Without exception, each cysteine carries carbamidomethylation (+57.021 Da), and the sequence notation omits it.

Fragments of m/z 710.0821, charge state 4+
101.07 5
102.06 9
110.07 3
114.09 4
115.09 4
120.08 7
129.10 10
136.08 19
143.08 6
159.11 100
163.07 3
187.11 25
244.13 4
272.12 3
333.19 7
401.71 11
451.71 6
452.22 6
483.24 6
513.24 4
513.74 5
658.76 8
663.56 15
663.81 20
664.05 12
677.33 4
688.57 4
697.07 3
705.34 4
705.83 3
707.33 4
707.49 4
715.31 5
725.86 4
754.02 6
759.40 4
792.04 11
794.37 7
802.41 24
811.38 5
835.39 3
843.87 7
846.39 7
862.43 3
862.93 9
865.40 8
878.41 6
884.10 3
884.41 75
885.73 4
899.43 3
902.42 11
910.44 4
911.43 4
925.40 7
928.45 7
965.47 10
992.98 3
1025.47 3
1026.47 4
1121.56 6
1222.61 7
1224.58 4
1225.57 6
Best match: SVGGYN[+0.9840]DDANKQHDITGVYPEKDTGR
Chance of being right: 30%
Could also be: SVGGYNDDAN[+0.9840]KQHDITGVYPEKDTGR (25%); SVGGYNDDANKQHDITGVYPEKDTGR at M+1 (15%); SVGGYNDDANKQ[+0.9840]HDITGVYPEKDTGR (10%); anything else (20%)
Neutral mass: 2836.299 Da
Annotated peaks (top candidate):
101.07,imm(Q)
102.06,imm(E)
110.07,imm(H)
136.08,imm(Y)
159.11,a(2)
187.11,b(2)
244.13,b(3)
333.19,y(3)
401.71,y(7)++
483.24,y(8)++
705.83,p-NH3++++
725.86,y(13)++
792.04,y(21)+++
802.41,y(7)
846.39,y(22)+++
865.40,y(23)+++
884.41,y(24)+++
965.47,y(8)
1121.56,y(10)
1222.61,y(11)

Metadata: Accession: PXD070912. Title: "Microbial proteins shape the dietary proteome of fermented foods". The protease here was trypsin. Instrument and fragmentation method: Orbitrap Exploris 480, HCD.